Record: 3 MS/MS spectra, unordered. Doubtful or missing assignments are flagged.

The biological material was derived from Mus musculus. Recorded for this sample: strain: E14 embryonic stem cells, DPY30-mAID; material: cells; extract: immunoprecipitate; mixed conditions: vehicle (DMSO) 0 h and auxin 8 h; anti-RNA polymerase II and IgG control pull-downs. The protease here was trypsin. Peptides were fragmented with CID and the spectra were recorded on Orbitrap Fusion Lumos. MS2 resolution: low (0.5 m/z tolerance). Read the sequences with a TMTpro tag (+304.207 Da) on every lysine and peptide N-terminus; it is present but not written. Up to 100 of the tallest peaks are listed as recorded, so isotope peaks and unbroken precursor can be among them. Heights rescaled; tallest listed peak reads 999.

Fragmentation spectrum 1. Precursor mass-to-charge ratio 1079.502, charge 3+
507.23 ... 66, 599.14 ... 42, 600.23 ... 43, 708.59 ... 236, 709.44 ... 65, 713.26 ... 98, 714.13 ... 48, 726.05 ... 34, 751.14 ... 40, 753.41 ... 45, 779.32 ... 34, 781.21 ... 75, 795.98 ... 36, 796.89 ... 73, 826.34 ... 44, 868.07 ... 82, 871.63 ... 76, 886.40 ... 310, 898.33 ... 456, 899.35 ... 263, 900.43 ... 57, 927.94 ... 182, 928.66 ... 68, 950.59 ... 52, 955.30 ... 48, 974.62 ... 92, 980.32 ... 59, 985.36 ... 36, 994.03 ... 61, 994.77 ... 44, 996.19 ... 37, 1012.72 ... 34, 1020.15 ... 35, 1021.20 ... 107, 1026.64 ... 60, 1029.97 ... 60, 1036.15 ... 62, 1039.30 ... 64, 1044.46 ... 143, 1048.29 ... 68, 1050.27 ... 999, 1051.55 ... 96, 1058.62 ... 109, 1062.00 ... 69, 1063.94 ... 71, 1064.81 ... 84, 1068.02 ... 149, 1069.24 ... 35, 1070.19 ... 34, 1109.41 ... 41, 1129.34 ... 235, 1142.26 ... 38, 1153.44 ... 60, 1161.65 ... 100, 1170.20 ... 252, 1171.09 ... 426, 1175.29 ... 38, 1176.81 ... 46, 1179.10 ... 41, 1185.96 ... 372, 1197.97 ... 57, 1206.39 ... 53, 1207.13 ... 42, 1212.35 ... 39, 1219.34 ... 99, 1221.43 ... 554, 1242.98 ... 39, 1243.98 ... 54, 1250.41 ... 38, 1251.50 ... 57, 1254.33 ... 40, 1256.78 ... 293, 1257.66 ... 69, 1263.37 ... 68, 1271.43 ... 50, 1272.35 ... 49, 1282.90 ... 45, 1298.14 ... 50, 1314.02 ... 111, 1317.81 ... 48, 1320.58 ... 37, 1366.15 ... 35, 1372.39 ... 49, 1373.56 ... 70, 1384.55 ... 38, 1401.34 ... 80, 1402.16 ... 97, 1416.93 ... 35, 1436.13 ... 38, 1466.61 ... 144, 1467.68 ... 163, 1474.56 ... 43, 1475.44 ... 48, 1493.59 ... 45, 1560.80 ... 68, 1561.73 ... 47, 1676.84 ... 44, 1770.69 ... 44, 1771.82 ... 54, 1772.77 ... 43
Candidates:
1. SDPFM(+15.99)PPSASEPLSTTWNELNYM(+31.99)GGR, very low
2. SDPFM(+15.99)PPSASEPLSTTW(+31.99)NELNYMGGR, very low
The peaks do not settle the modification site.
What each peak is (top candidate):
b_2: 507.23
y_15++: 886.40
b_5: 898.33
b_5 iso1: 899.35
y_16++: 950.59
b_16-H2O++: 974.62
y_17++: 994.03
b_8-H2O or y_21-NH3++: 1161.65
y_21++: 1170.20
y_10: 1271.43
y_10 iso1: 1272.35
b_11: 1466.61
b_11 iso1: 1467.68
y_13: 1560.80
y_13 iso1: 1561.73
b_13: 1676.84
y_15: 1770.69
y_15 iso1: 1771.82

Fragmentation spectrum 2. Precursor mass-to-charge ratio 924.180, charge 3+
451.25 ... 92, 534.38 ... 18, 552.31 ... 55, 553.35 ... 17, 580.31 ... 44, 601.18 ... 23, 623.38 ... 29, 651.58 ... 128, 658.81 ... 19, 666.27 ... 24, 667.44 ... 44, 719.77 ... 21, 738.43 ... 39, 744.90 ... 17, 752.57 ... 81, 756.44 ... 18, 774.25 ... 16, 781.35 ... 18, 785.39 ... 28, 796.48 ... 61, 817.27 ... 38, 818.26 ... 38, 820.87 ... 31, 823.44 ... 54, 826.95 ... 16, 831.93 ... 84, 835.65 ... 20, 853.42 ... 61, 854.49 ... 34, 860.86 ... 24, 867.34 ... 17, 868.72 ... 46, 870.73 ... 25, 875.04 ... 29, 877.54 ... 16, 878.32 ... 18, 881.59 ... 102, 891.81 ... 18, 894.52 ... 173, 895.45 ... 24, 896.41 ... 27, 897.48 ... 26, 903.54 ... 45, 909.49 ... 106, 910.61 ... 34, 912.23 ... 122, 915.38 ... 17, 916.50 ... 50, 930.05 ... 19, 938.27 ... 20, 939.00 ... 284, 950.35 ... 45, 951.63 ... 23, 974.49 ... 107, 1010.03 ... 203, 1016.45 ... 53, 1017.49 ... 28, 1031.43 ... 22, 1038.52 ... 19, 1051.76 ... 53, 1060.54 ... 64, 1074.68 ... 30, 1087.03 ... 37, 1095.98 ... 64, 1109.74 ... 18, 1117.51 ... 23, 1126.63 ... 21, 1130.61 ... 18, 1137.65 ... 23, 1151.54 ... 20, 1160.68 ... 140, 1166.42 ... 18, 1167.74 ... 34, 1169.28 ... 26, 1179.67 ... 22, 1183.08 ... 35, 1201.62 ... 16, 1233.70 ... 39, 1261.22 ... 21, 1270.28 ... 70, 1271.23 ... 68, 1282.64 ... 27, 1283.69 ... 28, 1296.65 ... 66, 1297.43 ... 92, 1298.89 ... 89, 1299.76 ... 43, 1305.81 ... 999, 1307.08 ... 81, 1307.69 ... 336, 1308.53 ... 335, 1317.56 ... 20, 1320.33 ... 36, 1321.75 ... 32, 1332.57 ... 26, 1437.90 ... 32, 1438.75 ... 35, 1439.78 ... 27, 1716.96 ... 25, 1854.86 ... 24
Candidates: no confident match

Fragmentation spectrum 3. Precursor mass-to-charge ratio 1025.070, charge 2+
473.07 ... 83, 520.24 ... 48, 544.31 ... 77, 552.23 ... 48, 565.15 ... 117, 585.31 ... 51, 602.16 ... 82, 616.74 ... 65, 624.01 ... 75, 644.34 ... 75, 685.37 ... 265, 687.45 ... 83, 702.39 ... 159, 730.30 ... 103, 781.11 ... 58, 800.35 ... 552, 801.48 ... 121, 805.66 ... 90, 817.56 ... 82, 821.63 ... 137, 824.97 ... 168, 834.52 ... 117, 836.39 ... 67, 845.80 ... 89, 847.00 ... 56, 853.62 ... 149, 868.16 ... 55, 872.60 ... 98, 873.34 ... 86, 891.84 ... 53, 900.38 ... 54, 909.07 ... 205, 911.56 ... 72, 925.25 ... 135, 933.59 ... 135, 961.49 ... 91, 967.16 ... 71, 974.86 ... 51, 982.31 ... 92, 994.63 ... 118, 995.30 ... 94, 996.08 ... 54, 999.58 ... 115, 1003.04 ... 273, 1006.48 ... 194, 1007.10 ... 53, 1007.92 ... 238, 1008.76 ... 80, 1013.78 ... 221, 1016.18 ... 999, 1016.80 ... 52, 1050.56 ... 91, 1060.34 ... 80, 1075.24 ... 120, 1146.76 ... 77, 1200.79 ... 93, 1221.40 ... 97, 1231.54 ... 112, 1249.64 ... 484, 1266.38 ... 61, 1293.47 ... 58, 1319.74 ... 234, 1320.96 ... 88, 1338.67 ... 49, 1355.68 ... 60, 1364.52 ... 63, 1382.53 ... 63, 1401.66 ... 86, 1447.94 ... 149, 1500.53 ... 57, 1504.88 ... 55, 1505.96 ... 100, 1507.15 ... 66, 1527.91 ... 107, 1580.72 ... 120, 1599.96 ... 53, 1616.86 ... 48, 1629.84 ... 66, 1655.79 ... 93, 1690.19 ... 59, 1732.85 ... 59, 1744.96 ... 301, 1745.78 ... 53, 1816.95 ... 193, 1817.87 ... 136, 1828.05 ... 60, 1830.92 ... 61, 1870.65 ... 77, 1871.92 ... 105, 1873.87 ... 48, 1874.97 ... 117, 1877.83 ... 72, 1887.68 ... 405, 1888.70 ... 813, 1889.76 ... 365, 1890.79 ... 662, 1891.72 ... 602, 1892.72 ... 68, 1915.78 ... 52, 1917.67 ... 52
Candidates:
1. PAAGESKPTGGQQGR, very high
Mods: only the fixed ones | Theoretical neutral mass: 2048.1260 Da
What each peak is:
b_2: 473.07
b_3: 544.31
y_6-NH3: 585.31
y_6: 602.16
y_7-H2O: 685.37
a_5: 702.39
b_5: 730.30
y_8: 800.35
y_8 iso1: 801.48
b_6: 817.56
p-H2O++: 1016.18
b_7-H2O: 1231.54
b_7: 1249.64
y_10: 1319.74
b_9: 1447.94
b_10: 1504.88
y_12: 1505.96
y_12 iso1: 1507.15
y_14-H2O: 1629.84
b_14: 1874.97